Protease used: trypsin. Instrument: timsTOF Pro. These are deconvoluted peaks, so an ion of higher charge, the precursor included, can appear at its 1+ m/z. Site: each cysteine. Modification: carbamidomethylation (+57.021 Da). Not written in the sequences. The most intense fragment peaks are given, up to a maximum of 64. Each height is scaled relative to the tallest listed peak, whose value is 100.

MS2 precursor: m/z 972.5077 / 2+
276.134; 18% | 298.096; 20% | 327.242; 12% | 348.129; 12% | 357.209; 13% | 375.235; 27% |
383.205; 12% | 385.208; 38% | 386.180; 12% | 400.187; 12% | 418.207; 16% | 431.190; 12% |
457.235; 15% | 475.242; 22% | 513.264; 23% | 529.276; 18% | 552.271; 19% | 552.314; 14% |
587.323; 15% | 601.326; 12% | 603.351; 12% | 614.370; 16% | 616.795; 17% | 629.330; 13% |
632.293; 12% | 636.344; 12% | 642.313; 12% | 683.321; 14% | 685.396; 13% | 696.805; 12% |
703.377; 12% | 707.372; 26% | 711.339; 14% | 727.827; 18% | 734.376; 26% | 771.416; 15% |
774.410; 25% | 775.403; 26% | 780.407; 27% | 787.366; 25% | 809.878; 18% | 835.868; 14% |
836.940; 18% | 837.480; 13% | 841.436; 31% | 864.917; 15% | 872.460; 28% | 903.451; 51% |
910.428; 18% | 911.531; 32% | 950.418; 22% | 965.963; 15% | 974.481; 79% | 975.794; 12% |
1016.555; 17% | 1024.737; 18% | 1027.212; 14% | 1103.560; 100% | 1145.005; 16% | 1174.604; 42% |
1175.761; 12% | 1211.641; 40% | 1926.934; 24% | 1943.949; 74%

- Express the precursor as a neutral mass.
  In daltons, 1943.001, from (m/z − 1.00728) × 2.

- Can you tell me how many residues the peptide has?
  19 residues in total.

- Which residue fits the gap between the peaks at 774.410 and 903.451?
  Difference 129.041, in line with glutamate (E) (residue mass 129.043).

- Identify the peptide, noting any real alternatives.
  EAAIQGSLASLEAEQASIR - 0.99

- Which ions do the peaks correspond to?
  375.24: y3, 385.21: b4, 513.26: b5, 552.27: b6-H2O, 703.38: y6, 707.37: y14-H2O(2+), 774.41: y7, 780.41: y15(2+), 836.94: y16(2+), 841.44: b9, 872.46: y17(2+), 903.45: y8, 1016.56: y9, 1103.56: y10, 1174.60: y11